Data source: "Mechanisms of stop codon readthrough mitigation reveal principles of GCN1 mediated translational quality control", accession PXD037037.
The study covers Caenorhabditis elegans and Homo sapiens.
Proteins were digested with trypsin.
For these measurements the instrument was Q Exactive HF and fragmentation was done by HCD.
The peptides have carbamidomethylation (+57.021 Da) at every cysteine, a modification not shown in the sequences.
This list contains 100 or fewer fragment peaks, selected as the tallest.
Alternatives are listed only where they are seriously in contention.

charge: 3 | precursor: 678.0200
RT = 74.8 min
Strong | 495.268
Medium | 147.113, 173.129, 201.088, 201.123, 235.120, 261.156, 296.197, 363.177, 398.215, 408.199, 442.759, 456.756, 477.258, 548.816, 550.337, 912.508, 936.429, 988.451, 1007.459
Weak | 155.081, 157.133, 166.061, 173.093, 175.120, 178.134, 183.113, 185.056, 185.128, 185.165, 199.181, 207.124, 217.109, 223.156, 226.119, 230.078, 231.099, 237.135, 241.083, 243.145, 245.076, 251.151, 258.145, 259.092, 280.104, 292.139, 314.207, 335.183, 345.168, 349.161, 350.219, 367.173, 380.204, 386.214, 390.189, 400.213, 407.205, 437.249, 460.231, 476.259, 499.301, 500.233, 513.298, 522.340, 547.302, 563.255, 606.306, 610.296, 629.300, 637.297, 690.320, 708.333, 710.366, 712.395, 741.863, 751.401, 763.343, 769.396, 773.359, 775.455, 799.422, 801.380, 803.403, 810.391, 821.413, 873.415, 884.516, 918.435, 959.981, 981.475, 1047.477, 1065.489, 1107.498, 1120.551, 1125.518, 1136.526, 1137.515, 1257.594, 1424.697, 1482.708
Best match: LSLVHPQHIAYYDPHGGK
Probability correct: 99%
Modified residues: none; Theoretical neutral mass: 2031.0326 Da; Matched intensity: 63%; Bond coverage: 15 of 17; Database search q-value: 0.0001; Protein: Glutamine synthetase (gln-3, Q9U307); Residues the ladder does not order: P6-Q7
Peak assignments: 495.27 [y5]; 261.16 [y3]; 1007.46 [y9]; 235.12 [int(HP)]; 456.76 [b8 2+]; 296.20 [b3-H2O]; 912.51 [b8]; 201.12 [b2]; 936.43 [y8]; 398.22 [y4]; 173.13 [a2]; 363.18 [int(HPQ)]; 548.82 [b10 2+]; 550.34 [b5]; 147.11 [y1]; 314.21 [b3]; 775.46 [b7]; 522.34 [a5]; 610.30 [y6]; 773.36 [y7]; 741.86 [y13 2+]; 251.15 [int(HI)]; 513.30 [b9 2+]; 226.12 [int(PQ)]; 349.16 [int(PHGG)]; 237.14 [int(VH)]; 629.30 [y11 2+]; 884.52 [a8]; 1482.71 [y13]; 476.26 [int(PQHI)]; 183.11 [b2-H2O]; 207.12 [int(HP-CO)]; 350.22 [int(LVH)]; 547.30 [int(PQHIA)]; 1120.55 [y10]; 810.39 [y14 2+]; 292.14 [int(PHG)]; 223.16 [int(HI-CO)]; 437.25 [int(SLVH)]; 801.38 [y14-H2O 2+]; 1257.59 [y11]; 500.23 [int(HPQH)]; 959.98 [y17 2+]; 710.37 [int(PQHIAY)]; 157.13 [int(IA-CO)]; 380.20 [y4-H2O]; 769.40 [b13 2+]; 243.15 [y3-H2O]; 185.13 [int(IA)]